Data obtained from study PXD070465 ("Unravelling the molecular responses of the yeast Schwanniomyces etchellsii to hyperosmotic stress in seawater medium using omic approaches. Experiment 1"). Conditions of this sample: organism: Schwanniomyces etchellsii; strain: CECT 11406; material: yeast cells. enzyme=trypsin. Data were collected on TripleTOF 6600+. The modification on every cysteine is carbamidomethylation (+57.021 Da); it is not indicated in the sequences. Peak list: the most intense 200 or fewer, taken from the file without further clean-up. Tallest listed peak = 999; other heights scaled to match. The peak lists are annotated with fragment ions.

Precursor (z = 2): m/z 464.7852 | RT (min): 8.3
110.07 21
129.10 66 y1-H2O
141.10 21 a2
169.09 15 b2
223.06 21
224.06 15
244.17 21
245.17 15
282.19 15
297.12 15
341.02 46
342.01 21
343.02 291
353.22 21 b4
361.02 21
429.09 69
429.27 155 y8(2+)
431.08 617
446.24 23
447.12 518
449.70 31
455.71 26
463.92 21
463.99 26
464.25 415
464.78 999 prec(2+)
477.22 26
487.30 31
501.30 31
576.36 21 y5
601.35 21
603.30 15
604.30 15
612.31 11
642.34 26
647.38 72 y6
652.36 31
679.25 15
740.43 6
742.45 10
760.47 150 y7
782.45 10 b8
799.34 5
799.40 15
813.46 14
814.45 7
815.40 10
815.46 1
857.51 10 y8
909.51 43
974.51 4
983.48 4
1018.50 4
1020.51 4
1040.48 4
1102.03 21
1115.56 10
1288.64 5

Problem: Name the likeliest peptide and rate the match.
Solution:
- APLAKPGFK (prob. 99%)

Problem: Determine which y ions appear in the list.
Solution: y5, y6, y7 and y8.

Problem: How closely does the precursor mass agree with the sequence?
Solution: Calculated m/z 464.7844 implies an error of +1.8 ppm.

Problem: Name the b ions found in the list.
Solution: b2, b4 and b8.